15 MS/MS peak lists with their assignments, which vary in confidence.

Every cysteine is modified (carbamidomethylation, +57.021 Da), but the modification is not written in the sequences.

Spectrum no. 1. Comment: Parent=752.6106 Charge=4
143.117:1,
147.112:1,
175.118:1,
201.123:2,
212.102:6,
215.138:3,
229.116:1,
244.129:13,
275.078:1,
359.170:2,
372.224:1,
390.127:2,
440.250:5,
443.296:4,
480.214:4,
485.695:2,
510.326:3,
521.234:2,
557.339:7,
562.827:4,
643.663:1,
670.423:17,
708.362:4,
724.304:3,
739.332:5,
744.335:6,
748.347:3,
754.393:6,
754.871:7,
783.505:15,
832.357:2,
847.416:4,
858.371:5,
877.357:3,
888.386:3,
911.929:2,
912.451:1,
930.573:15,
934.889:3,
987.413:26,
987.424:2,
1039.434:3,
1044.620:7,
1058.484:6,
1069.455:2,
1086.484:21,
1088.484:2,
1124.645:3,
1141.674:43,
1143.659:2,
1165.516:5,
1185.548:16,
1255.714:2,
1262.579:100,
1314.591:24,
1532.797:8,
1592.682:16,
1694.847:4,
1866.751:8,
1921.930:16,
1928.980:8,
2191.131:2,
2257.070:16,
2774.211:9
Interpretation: KEEYGHNEVVEYDCNPNFIINGPK(+14.02)K (prob. 80%)
Measured neutral mass: 3006.413 Da
What each peak is:
ion	m/z
y1+	147.112
y4+	443.296
y5+	557.339
y6+	670.423
y7+	783.505
y8+	930.573
y9+	1044.620
y10+	1141.674
y11+	1255.714
y14++	847.416
y16+	1921.930
b6+	744.335
b7+	858.371
b8+	987.413
b9+	1086.484
b10+	1185.548
b11+	1314.591
b12++	739.332
b13+	1592.682
b15+	1866.751
b17++	1039.434
y10-NH3+	1124.645
y10-NH3++	562.827
b8-NH3++	485.695
b9-NH3+	1069.455
a9+	1058.484
parent-NH3++++	748.347
internal EV-CO	201.123
internal NP	212.102
internal EV	229.116
internal CN	275.078
internal PNF	359.170

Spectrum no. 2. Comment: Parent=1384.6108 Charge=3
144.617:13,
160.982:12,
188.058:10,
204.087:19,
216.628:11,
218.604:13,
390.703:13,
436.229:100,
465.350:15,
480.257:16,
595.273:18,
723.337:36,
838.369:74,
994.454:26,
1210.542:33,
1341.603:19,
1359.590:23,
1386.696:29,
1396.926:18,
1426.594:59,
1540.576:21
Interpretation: DKCPCCYGPLECPVFPTELAFALDTSEGVN(+0.98)QDTFGR (prob. 55%)
Measured neutral mass: 4150.811 Da
What each peak is:
ion	m/z
y4+	480.257
y5+	595.273
y6+	723.337
y7+	838.369
y9+	994.454
y11+	1210.542
y13+	1426.594
b12+	1540.576

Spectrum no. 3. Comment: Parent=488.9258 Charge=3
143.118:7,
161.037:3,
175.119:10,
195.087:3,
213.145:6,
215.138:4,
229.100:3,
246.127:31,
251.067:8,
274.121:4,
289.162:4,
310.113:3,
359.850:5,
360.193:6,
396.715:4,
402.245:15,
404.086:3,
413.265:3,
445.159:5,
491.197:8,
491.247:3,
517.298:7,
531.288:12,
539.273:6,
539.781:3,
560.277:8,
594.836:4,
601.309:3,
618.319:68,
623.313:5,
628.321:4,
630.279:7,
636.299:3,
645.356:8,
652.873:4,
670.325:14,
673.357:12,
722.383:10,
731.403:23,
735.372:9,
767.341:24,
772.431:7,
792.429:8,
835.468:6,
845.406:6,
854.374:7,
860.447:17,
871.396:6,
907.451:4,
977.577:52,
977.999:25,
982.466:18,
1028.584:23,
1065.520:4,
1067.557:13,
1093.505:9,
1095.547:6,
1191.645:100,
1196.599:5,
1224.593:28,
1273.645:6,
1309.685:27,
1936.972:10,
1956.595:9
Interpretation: CIYGGK(+14.02)VLAEGQR (prob. 80%)
Measured neutral mass: 1463.756 Da
What each peak is:
ion	m/z
y1+	175.119
y5+	560.277
y6+	673.357
y7+	772.431
y10+	1028.584
y11+	1191.645
y12++	652.873
b2+	274.121
a2+	246.127

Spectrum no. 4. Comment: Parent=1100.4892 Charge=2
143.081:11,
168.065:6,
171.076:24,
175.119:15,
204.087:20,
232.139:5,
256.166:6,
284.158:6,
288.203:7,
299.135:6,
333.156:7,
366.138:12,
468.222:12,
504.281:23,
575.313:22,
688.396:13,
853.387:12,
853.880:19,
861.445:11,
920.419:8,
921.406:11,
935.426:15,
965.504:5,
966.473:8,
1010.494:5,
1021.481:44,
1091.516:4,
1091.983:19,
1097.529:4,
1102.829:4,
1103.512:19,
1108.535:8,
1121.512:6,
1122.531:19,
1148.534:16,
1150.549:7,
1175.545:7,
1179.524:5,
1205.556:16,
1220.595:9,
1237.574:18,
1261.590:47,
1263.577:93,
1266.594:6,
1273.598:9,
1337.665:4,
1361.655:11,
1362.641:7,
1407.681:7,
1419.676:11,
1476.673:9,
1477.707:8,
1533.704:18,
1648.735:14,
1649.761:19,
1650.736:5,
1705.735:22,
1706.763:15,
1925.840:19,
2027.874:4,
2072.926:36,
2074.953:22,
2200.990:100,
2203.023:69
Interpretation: unknown
Measured neutral mass: 2198.964 Da

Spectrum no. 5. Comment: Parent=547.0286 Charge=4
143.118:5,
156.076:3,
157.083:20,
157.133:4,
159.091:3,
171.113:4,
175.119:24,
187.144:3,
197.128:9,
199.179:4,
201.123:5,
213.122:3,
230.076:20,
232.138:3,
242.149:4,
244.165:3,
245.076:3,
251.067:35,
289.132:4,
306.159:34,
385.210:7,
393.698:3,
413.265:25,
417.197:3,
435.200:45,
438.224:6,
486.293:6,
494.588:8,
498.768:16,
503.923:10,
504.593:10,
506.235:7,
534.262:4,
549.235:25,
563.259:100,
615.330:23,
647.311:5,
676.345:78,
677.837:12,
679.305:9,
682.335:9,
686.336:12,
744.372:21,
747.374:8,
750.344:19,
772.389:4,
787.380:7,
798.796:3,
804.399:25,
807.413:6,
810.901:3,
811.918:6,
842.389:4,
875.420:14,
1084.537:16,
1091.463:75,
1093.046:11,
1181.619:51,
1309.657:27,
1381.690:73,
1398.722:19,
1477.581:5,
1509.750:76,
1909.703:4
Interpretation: K(+14.02)TLEEEAKTHEAQIQEMR (prob. 90%)
Measured neutral mass: 2184.085 Da
What each peak is:
ion	m/z
y1+	175.119
y2+	306.159
y3+	435.200
y4+	563.259
y5+	676.345
y6+	804.399
y7++	438.224
b2+	244.165
b4+	486.293
b5+	615.330
b6+	744.372
b10+	1181.619
b12+	1381.690
b13+	1509.750
b13+++	503.923
b14++	811.918
y2-NH3+	289.132
y3-H2O+	417.197
y6-NH3+	787.380
y6-H2O++	393.698
b11-NH3++	647.311
b12-H2O++	682.335
parent++	1093.046
internal QI	242.149

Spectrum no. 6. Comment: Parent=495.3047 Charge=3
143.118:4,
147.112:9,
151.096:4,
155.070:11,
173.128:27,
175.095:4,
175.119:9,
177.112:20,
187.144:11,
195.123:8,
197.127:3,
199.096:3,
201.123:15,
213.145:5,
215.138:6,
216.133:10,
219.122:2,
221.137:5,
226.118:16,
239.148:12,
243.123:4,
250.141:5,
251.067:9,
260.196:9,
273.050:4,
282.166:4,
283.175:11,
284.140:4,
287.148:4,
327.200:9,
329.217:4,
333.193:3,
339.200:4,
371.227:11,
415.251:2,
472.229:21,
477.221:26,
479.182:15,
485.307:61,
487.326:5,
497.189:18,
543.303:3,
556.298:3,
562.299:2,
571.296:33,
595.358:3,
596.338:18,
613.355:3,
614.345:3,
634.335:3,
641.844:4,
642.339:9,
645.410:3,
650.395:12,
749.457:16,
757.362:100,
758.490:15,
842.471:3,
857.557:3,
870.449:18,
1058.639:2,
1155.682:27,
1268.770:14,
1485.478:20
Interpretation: SKLPNSVLGK(+14.02)IWK (prob. 40%)
Measured neutral mass: 1482.892 Da
What each peak is:
ion	m/z
y1+	147.112
y2+	333.193
y5+	645.410
y6+	758.490
y7+	857.557
y9+	1058.639
y10+	1155.682
y11+	1268.770
b2+	216.133
b3+	329.217

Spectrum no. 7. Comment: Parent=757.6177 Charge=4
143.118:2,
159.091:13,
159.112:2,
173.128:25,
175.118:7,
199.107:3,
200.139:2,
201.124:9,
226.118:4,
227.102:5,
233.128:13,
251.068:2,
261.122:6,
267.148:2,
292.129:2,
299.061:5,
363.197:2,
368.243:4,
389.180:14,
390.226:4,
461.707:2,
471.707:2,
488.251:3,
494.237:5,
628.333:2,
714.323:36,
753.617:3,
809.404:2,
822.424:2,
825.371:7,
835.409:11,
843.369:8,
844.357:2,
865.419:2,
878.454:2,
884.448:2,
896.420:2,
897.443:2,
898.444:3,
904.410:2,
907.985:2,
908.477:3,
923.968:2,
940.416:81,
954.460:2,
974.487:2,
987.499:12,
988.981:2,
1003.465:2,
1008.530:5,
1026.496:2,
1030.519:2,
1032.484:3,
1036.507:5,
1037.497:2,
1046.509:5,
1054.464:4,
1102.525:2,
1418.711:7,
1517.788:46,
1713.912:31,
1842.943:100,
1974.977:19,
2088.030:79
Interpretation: ITWYRN(+0.98)GQRLEVPVEMNPEGYMTSR (prob. 95%)
Measured neutral mass: 3026.442 Da
What each peak is:
ion	m/z
y1+	175.118
y3+	363.197
y4+	494.237
y6+	714.323
y7+	843.369
y8+	940.416
y9+	1054.464
b6+	835.409
b11+	1418.711
b12+	1517.788
b14+	1713.912
b15+	1842.943
b16++	987.499
b17+	2088.030
y8-H2O++	461.707
b8-NH3+	1003.465
internal PE-CO	199.107
internal PE	227.102
Imm-W	159.091

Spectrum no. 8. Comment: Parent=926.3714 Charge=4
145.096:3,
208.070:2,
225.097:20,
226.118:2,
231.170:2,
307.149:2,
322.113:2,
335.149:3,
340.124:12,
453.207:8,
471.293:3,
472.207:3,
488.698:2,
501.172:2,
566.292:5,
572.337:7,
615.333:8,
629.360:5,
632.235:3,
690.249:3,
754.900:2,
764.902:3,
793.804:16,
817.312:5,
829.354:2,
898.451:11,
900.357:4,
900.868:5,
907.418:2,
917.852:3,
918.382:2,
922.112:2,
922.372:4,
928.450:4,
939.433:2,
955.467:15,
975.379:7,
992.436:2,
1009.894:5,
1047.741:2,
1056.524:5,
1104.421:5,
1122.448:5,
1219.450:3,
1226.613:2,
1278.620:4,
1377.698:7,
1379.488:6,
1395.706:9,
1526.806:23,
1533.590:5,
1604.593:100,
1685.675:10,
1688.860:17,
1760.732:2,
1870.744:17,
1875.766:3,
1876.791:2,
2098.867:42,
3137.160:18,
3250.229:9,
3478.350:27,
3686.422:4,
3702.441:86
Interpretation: SHDLLGCRPCDCDVGGALDPQCDEGTGQCHCR (prob. 99%)
Measured neutral mass: 3701.456 Da
Specificity: one end was not made by the enzyme
What each peak is:
ion	m/z
y2+	335.149
y3+	472.207
y4+	632.235
y6+	817.312
y8+	975.379
y9+	1104.421
y10+	1219.450
y11+	1379.488
y11++	690.249
y13+	1604.593
y27+	3137.160
y28+	3250.229
y30+	3478.350
b2+	225.097
b3+	340.124
b4+	453.207
b5+	566.292
b8+	939.433
b13++	793.804
b14+	1685.675
b16++	900.357
b17+	1870.744
b18++	992.436
b19+	2098.867
b3-H2O+	322.113
parent-NH3++++	922.112
parent+	3702.441
internal PQ	226.118
internal DPQC	501.172

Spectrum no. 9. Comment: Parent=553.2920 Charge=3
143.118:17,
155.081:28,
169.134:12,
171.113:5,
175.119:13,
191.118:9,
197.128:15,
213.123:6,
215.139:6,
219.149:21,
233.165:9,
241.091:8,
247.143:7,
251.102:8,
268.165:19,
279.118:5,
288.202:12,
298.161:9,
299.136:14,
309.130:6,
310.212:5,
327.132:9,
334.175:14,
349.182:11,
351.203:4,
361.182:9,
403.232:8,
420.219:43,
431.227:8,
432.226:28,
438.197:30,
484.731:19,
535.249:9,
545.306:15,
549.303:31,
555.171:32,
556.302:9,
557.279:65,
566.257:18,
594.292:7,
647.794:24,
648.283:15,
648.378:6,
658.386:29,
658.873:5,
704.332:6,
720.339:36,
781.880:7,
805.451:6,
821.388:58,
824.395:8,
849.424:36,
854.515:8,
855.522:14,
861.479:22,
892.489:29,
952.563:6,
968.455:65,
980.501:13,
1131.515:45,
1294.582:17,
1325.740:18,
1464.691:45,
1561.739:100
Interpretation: GDP(+15.99)GPP(+15.99)GPPPVILPGMK (prob. 15%); alternatively GDPGPP(+15.99)GP(+15.99)PPVILPGMK (prob. 5%); alternatively GDPGPP(+15.99)GPP(+15.99)PVILPGMK (prob. 5%); alternatively GDPGP(+15.99)P(+15.99)GPPPVILPGMK (prob. 5%)
The site of the modification is ambiguous.
Measured neutral mass: 1656.854 Da
What each peak is (first sequence):
ion	m/z
y4+	432.226
y5+	545.306
y6+	658.386
y8+	854.515

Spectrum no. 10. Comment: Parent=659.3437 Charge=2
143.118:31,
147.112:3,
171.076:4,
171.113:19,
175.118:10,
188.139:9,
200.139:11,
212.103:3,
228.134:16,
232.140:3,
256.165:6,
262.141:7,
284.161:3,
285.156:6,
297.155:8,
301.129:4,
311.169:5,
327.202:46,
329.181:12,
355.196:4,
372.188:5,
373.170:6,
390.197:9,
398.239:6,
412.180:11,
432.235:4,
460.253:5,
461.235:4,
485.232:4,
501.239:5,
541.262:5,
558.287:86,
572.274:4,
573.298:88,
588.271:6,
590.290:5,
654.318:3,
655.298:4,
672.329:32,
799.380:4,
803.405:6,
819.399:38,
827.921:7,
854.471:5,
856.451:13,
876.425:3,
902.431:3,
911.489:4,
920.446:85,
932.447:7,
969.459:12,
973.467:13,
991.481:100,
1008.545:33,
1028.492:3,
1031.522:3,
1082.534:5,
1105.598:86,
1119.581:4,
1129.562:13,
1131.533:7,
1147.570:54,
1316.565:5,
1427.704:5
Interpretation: AVK(+27.99)ATFNPAQDK (prob. 90%)
Measured neutral mass: 1316.673 Da
What each peak is:
ion	m/z
y1+	147.112
y2+	262.141
y3+	390.197
y4+	461.235
y5+	558.287
y6+	672.329
y7+	819.399
y8+	920.446
y9+	991.481
y10+	1147.570
b2+	171.113
b3+	327.202
b4+	398.239
y3-H2O+	372.188
y3-NH3+	373.170
y5-NH3+	541.262
y6-H2O+	654.318
y6-NH3+	655.298
y8-H2O+	902.431
y9-H2O+	973.467
y10-H2O+	1129.562
a2+	143.118
internal K(+27.99)A-CO	200.139
internal NP	212.103
internal K(+27.99)A	228.134
internal VK(+27.99)	256.165
internal PAQ	297.155
internal K(+27.99)AT-H2O	311.169
internal K(+27.99)AT	329.181
internal PAQD	412.180

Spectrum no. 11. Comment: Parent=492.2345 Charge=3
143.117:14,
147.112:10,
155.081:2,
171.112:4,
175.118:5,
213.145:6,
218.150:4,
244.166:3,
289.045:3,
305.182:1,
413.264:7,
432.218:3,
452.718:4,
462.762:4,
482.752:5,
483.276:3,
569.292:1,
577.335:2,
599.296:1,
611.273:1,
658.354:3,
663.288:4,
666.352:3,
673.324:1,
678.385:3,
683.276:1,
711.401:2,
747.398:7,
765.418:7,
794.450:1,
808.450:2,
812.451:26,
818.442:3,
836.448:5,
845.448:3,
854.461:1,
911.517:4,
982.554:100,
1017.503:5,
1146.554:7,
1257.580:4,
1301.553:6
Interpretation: EAQELNSRN(+0.98)QER (prob. 60%); alternatively EAQELN(+0.98)SRNQER (prob. 25%)
The site of the modification is ambiguous.
Measured neutral mass: 1473.682 Da
What each peak is (first sequence):
ion	m/z
y1+	175.118
y3+	432.218
y7++	452.718
y8+	1017.503
y9+	1146.554
y11++	673.324
y10-NH3+	1257.580

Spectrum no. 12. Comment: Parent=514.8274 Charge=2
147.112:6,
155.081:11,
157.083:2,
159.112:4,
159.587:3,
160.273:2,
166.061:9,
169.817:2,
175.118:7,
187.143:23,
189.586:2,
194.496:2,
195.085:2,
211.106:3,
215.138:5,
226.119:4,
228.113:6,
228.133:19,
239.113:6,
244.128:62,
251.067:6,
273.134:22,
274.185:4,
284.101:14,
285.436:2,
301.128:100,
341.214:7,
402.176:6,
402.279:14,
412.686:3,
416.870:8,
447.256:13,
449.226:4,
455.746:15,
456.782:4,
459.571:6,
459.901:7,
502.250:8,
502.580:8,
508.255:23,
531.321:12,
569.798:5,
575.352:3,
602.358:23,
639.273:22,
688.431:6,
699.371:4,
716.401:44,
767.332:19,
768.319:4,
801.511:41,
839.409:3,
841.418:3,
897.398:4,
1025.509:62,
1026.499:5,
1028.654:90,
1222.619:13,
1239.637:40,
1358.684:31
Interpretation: VQLIKN(+0.98)GKK (prob. 65%)
Measured neutral mass: 1027.640 Da
What each peak is:
ion	m/z
y1+	147.112
y4+	447.256
y5+	575.352
y6+	688.431
y7+	801.511
b2+	228.133
b3+	341.214
y8-NH3++	456.782
b2-NH3+	211.106

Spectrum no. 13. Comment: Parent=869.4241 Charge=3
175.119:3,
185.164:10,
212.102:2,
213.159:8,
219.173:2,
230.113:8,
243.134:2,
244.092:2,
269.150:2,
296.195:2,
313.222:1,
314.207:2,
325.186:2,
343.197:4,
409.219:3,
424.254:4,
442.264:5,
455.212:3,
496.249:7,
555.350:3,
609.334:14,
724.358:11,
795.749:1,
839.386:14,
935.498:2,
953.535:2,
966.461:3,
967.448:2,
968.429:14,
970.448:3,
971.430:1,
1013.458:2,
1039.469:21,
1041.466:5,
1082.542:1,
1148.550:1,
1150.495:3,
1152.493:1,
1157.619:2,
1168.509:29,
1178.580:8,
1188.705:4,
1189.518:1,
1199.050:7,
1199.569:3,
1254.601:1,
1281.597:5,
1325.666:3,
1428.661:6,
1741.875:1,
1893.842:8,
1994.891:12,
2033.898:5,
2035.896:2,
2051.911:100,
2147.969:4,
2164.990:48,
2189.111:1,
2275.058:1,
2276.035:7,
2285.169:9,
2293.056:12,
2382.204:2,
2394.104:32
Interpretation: VLTQIGTSIQDFIEAEDDLSSFR and a sodium ion in place of a proton (+21.982 Da), position not fixed by the fragments (prob. 90%)
Measured neutral mass: 2605.250 Da
What each peak is:
ion	m/z
y1+	175.119
y3+	409.219
y4+	496.249
y5+	609.334
y6+	724.358
y7+	839.386
y8+	968.429
y9+	1039.469
y10+	1168.509
y11+	1281.597
y12+	1428.661
y16+	1893.842
y17+	1994.891
y18+	2051.911
y19+	2164.990
y20+	2293.056
y21+	2394.104
b2+	213.159
b3+	314.207
b4+	442.264
b5+	555.350
b12+	1325.666
y10-H2O+	1150.495
y18-H2O+	2033.898
y19-NH3+	2147.969
y20-H2O+	2275.058
y20-NH3+	2276.035
b3-H2O+	296.195
b4-H2O+	424.254
a2+	185.164
internal TQ-H2O	212.102
internal TQ	230.113
internal IE	243.134
internal LTQ-H2O	325.186
internal LTQ	343.197

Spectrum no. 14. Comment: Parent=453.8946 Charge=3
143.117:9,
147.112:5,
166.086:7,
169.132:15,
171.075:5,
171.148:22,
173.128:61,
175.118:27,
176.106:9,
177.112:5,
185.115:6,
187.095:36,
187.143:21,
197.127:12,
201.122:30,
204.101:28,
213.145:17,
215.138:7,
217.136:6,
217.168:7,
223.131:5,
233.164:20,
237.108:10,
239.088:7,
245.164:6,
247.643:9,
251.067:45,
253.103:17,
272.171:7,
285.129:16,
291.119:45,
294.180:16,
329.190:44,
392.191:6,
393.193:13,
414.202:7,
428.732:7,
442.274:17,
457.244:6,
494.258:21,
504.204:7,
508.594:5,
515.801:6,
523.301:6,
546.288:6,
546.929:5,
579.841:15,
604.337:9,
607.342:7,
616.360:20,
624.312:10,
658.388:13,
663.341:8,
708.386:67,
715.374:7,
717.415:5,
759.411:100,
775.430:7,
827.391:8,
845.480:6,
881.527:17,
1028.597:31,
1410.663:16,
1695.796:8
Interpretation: EGFP(+15.99)GPP(+15.99)GFIGPR (prob. 70%)
Measured neutral mass: 1358.662 Da
What each peak is:
ion	m/z
y1+	175.118
y2+	272.171
y3+	329.190
y4+	442.274
y7+	759.411
y8++	428.732
y9++	457.244
b5+	504.204

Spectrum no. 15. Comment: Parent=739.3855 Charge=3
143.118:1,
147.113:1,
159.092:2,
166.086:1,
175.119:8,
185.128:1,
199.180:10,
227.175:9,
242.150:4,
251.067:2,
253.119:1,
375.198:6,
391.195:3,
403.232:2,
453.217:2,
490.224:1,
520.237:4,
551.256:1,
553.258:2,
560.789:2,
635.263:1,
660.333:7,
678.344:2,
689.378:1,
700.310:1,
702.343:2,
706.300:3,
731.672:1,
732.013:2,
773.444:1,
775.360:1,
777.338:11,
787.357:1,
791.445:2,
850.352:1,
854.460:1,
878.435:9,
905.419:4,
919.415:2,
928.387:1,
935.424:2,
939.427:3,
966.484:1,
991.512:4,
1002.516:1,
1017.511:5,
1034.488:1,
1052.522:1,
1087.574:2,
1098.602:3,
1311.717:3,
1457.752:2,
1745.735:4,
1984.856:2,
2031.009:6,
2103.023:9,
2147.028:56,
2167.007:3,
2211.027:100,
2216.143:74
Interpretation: LATALQK(+14.02)LEEAEKAADESER (prob. 25%); alternatively LATALQKLEE(+14.02)AEKAADESER (prob. 5%); alternatively LATALQKLE(+14.02)EAEKAADESER (prob. 5%)
The site of the modification is ambiguous.
Measured neutral mass: 2215.135 Da
What each peak is (first sequence):
ion	m/z
y1+	175.119
y3+	391.195
y4+	520.237
y5+	635.263
y6+	706.300
y7+	777.338
y8+	905.419
y8++	453.217
y9+	1034.488
y10++	553.258
y19+	2103.023
b2+	185.128
b12+	1311.717
b15++	791.445
parent+	2216.143

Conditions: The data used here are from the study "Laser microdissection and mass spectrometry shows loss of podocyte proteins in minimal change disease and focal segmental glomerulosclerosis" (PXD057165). The biological material was derived from Homo sapiens. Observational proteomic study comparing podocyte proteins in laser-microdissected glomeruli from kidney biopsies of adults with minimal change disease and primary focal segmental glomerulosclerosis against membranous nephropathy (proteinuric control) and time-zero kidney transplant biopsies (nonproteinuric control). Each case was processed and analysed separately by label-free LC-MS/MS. Digest: trypsin. The instrument used was Q Exactive.